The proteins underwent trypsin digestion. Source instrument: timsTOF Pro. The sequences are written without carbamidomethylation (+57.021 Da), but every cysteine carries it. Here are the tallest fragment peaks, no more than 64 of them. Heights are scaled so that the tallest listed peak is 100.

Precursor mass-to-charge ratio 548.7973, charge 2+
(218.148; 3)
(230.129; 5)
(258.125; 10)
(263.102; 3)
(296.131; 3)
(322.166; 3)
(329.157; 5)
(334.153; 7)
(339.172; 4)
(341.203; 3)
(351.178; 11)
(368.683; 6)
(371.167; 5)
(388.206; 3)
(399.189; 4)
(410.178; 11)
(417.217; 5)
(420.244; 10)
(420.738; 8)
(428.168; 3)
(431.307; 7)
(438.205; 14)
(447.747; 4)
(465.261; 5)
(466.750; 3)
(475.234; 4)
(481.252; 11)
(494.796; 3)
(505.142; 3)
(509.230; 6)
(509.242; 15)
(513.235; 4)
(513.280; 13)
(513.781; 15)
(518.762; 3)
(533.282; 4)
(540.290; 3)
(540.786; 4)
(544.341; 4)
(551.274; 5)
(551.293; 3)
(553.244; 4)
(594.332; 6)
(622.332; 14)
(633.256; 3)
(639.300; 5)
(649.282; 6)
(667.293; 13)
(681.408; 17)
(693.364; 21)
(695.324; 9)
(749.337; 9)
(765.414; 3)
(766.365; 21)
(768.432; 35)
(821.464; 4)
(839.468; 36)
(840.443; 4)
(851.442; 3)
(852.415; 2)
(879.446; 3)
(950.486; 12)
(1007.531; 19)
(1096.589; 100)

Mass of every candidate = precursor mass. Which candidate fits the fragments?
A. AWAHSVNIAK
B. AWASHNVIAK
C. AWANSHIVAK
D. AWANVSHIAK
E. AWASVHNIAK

The answer is AWASHNVIAK, option B.

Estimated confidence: almost certain
Peaks accounted for: precursor 1096.59; y8 839.47; y7 768.43; b7 766.37; y9-H2O 1007.53; y6 681.41; y9++ 13C 513.78; SHNV internal 438.21; b6 667.29; y9++ 513.28; b9 950.49; ASHN internal 410.18; HNV internal 351.18; b2 258.13; y8++ 420.24; b7-NH3 749.34; b6++ 334.15; b6-H2O 649.28; b3 329.16; a6 639.30; a2 230.13; y8-H2O 821.46; y5 544.34; b5 553.24; precursor-NH3++ 13C 540.79; precursor-NH3++ 540.29; b8 879.45; y2 218.15; y6++ 341.20